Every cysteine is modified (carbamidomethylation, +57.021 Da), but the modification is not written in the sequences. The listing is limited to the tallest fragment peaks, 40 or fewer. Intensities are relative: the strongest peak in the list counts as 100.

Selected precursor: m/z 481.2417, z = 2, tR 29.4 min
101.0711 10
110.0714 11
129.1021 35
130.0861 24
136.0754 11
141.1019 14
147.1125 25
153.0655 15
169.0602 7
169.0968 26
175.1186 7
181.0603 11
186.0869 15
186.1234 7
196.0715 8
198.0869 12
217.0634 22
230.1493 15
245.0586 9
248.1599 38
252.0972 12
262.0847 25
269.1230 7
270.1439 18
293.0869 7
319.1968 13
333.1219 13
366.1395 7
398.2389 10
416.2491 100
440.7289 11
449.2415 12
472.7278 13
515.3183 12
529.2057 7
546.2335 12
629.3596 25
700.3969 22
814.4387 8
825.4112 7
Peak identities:
147.1125 y1
248.1599 y2
319.1968 y3
416.2491 y4
515.3183 y5
629.3596 y6
700.3969 y7
814.4387 y8
262.0847 b2
333.1219 b3
546.2335 b5
129.1021 y1-18
130.0861 y1-17
230.1493 y2-18
398.2389 y4-18
198.0869 b2-64
245.0586 b2-17
269.1230 b3-64
529.2057 b5-17
449.2415 parent-64^2
472.7278 parent-17^2
141.1019 int PA-28
169.0968 int PA
186.0869 int NA
270.1439 int PAT
Candidates:
1. M[Oxidation]NANVPATK (prob. 0.99)
Chemical formula: C39H68N12O14S; Theoretical neutral mass: 960.4699 Da; Error: -1.1 ppm; Matched intensity: 77%; Bond coverage: 8 of 8; Precursor neutral mass: 960.469 Da

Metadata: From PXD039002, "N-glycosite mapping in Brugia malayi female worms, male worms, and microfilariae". The sample is from Brugia malayi. The sample: material: microfilariae; time: microfilariae; treatment: PNGase F deglycosylation in 18O water; extract: total tryptic peptides (no enrichment). Protease used: trypsin. The instrument was Q Exactive, and the fragmentation method was HCD.